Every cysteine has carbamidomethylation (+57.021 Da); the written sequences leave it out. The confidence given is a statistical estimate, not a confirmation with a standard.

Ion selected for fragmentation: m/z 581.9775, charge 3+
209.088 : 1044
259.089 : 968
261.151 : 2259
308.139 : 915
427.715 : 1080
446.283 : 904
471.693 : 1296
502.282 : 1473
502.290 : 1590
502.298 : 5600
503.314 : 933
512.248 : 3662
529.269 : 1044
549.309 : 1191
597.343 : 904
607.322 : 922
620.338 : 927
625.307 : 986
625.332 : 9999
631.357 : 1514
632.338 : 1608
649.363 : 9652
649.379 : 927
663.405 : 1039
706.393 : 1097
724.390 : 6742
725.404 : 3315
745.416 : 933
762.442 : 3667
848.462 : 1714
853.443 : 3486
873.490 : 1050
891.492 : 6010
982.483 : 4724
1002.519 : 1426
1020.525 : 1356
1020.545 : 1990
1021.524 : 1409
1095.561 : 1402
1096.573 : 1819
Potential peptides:
- ERPEIVEEIFGLANK, confident
PTMs: none
Calculated monoisotopic mass: 1742.9203 Da
Explained intensity: 72%
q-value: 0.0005
Protein's organism: Candidatus Lokiarchaeum
Measured neutral mass: 1742.911 Da
Fragment matches: 261.15 [y(2)], 502.30 [y(5)], 512.25 [b(4)], 607.32 [b(5)-H2O], 625.33 [b(5)], 632.34 [y(6)-NH3], 649.36 [y(6)], 706.39 [b(6)-H2O], 724.39 [b(6)], 745.42 [y(7)-NH3], 762.44 [y(7)], 853.44 [b(7)], 873.49 [y(8)-H2O], 891.49 [y(8)], 982.48 [b(8)], 1002.52 [y(9)-H2O], 1020.55 [y(9)], 1095.56 [b(9)], 1096.57 [b(9) 13C]

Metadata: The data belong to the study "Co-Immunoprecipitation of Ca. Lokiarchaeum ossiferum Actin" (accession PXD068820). Species: Candidatus Lokiarchaeum ossiferum. The sample: material: formaldehyde-crosslinked cell lysate; treatment: IgG beads (control); extract: immunoprecipitation, on-bead digest. Digestion was done with trypsin. Instrument for these spectra: timsTOF HT.